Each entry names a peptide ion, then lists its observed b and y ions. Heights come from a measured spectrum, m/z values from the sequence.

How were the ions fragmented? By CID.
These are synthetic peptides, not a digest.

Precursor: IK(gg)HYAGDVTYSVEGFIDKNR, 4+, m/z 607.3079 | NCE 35
175.1190 2 y1
209.1321 3 y3 2+
219.4553 2 b4 3+
243.1344 4 b5 3+
247.1477 2 b3 2+
262.1415 2 b6 3+
264.8169 2 y6 3+
283.8241 1 y7 3+
289.1619 1 y2
300.4839 2 b7 3+
326.8383 2 y8 3+
328.6794 5 b4 2+
333.5067 1 b8 3+
356.2292 7 b2
359.8611 2 y9 3+
364.1979 22 b5 2+
367.1892 3 b9 3+
388.8718 5 y10 3+
392.7086 4 b6 2+
396.7218 3 y6 2+
417.2568 8 y3
421.5436 5 b10 3+
425.2325 10 y7 2+
443.2262 8 y11 3+
450.2221 26 b7 2+
476.9088 9 y12 3+
483.5771 2 b12 3+
489.7538 8 y8 2+
493.2881 17 b3
499.7563 32 b8 2+
509.9316 5 y13 3+
526.5913 4 b13 3+
532.2838 16 y4
539.2880 34 y9 2+
545.5985 17 b14 3+
548.2739 11 y14 3+
550.2802 40 b9 2+
567.2811 11 y15 3+
582.8040 44 y10 2+
594.6213 38 b15 3+
631.8118 14 b10 2+
632.3160 10 b16 3+
645.3679 16 y5
656.3514 10 b4
664.3357 38 y11 2+
675.3279 12 b11 2+
691.0009 14 y18 3+
713.3566 8 b18 3+
714.8595 100 y12 2+
724.8621 11 b12 2+
727.3886 5 b5
764.3937 20 y13 2+
771.7134 31 y19 3+
784.4100 4 b6
789.3834 12 b13 2+
792.4363 4 y6
817.8941 26 b14 2+
821.9072 5 y14 2+
849.4577 5 y7
850.4179 45 y15 2+
885.9365 10 y16 2+
891.4283 5 b15 2+
899.4370 6 b7
978.5003 1 y8
998.5054 6 b8
1005.4838 3 b17 2+
1077.5687 1 y9
1099.5531 2 b9
1262.6165 1 b10

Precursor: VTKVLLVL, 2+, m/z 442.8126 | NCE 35
132.1019 14 y1
201.1234 11 b2
214.6470 1 b4 2+
231.1703 21 y2
327.7311 4 b6 2+
329.2183 5 b3
344.2544 17 y3
377.2653 63 b7 2+
428.2867 6 b4
457.3384 2 y4
541.3708 35 b5
556.4069 3 y5
654.4549 47 b6
684.5018 29 y6
753.5233 100 b7
785.5495 7 y7

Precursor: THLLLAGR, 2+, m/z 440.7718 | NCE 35
232.1404 3 y2
239.1139 54 b2
303.1775 10 y3
352.1979 38 b3
390.2480 17 y7 2+
416.2616 19 y4
465.2820 10 b4
529.3456 43 y5
578.3661 6 b5
642.4297 100 y6
649.4032 3 b6

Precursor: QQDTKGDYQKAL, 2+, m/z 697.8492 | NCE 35
331.2340 8 y3
461.7533 8 y8 2+
468.7065 8 b8 2+
512.2771 25 y9 2+
569.7906 25 y10 2+
596.7833 25 b10 2+
622.3559 50 y5
632.3018 100 b11 2+
633.8199 25 y11 2+
773.3424 33 b7
794.4043 42 y7
936.4058 17 b8
1023.5469 17 y9

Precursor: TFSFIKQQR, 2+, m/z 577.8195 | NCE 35
175.1190 2 y1
249.1234 12 b2
303.1775 6 y2
336.1554 10 b3
410.2454 11 y6 2+
431.2361 38 y3
453.7614 100 y7 2+
483.2238 5 b4
527.2957 15 y8 2+
559.3311 58 y4
596.3079 5 b5
672.4152 32 y5
724.4028 2 b6
819.4835 23 y6
852.4614 4 b7
906.5156 50 y7
980.5200 4 b8

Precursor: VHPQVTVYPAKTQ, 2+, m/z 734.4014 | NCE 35
237.1346 26 b2
248.1241 5 y2
331.6847 3 b6 2+
376.2191 3 y3
381.2189 2 b7 2+
447.2562 2 y4
462.2459 3 b4
511.2769 2 b9 2+
544.3090 33 y5
561.3143 8 b5
610.8430 9 b11 2+
616.3377 41 y11 2+
661.3668 17 b12 2+
662.3621 11 b6
684.8671 7 y12 2+
707.3723 33 y6
761.4304 16 b7
806.4407 4 y7
907.4883 14 y8
924.4938 34 b8
1006.5568 4 y9
1092.5836 6 b10
1134.6154 1 y10
1220.6786 7 b11
1231.6681 100 y11

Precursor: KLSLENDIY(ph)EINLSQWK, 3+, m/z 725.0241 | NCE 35
221.6548 1 b4 2+
242.1863 4 b2
274.6450 2 y4 2+
286.1761 2 b5 2+
329.2183 4 b3
331.1870 4 y5 2+
333.1921 21 y2
343.1976 4 b6 2+
388.2085 9 y6 2+
400.7111 3 b7 2+
442.3024 5 b4
444.7505 19 y7 2+
457.2531 4 b8 2+
461.2507 21 y3
509.2718 4 y8 2+
548.2827 86 y4
571.3450 5 b5
578.7679 24 b9 2+
630.7867 35 y9 2+
643.2892 79 b10 2+
661.3668 64 y5
685.3879 36 b6
687.3287 9 y10 2+
699.8312 100 b11 2+
744.8422 9 y11 2+
756.8527 46 b12 2+
775.4097 98 y6
800.4149 20 b7
801.8636 7 y12 2+
813.3948 65 b13 2+
856.9108 19 b14 2+
866.3849 7 y13 2+
888.4938 13 y7
913.4989 35 b8
920.9401 49 b15 2+
922.9269 6 y14 2+
966.4430 19 y15 2+
1013.9797 42 b16 2+
1017.5364 14 y8
1022.9850 15 y16 2+
1156.5286 7 b9
1260.5660 8 y9
1285.5712 41 b10
1398.6553 5 b11
1512.6981 1 b12

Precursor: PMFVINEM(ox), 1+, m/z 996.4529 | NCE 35
295.0958 3 y2
376.1689 28 b3
409.1388 12 y3
475.2374 58 b4
522.2228 27 y4
588.3214 65 b5
621.2913 12 y5
702.3643 35 b6
768.3597 14 y6
831.4069 100 b7

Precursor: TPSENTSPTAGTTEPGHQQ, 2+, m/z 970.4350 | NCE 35
412.1939 6 y3
415.1823 3 b4
469.2154 2 y4
529.2253 6 b5
566.2681 98 y5
612.2862 5 y12 2+
630.2729 5 b6
655.8022 3 y13 2+
695.3107 8 y6
717.3050 10 b7
796.3584 13 y7
814.3577 1 b8
827.8688 2 y16 2+
833.3712 6 b17 2+
871.3848 7 y17 2+
897.4061 47 y8
915.4054 5 b9
919.9112 6 y18 2+
954.4276 38 y9
986.4425 6 b10
1025.4647 20 y10
1043.4640 3 b11
1126.5123 9 y11
1144.5117 5 b12
1223.5651 100 y12
1245.5593 4 b13
1310.5972 34 y13
1374.6019 41 b14
1411.6448 11 y14
1525.6877 8 y15
1528.6761 1 b16
1654.7303 1 y16
1665.7351 6 b17
1741.7623 3 y17